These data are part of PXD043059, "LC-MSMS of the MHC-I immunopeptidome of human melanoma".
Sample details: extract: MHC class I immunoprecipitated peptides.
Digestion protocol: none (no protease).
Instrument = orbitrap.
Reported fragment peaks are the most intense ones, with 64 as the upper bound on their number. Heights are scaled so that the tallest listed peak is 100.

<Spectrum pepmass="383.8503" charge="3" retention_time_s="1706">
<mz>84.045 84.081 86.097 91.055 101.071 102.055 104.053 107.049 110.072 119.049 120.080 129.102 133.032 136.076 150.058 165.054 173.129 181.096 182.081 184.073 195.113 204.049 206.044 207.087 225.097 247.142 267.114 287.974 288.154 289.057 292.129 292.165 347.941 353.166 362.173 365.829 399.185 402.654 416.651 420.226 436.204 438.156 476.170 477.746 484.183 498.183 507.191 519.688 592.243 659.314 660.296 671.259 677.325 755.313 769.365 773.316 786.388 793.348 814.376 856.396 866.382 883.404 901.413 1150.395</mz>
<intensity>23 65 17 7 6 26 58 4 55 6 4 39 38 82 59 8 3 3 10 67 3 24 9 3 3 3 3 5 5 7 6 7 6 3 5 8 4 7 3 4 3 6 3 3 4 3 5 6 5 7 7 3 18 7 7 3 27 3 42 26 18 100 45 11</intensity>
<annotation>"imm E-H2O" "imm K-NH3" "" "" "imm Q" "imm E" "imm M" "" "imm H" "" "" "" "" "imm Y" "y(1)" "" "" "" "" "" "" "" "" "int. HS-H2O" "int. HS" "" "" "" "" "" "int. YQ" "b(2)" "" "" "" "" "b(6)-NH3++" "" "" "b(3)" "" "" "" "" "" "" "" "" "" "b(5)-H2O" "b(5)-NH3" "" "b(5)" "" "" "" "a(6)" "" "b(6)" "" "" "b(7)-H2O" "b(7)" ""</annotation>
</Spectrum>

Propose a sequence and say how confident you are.
#1 KYQEQHSVM	99%

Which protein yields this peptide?
Peroxisomal biogenesis factor 19 (PEX19, P40855), residues 217 to 225.

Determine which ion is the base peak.
m/z 883.404: b(7)-H2O, the first 7 residues (KYQEQHS), charge 1+ after loss of water.

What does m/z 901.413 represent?
Assignment for m/z 901.413: b(7), i.e. the first 7 residues (KYQEQHS), charge 1+.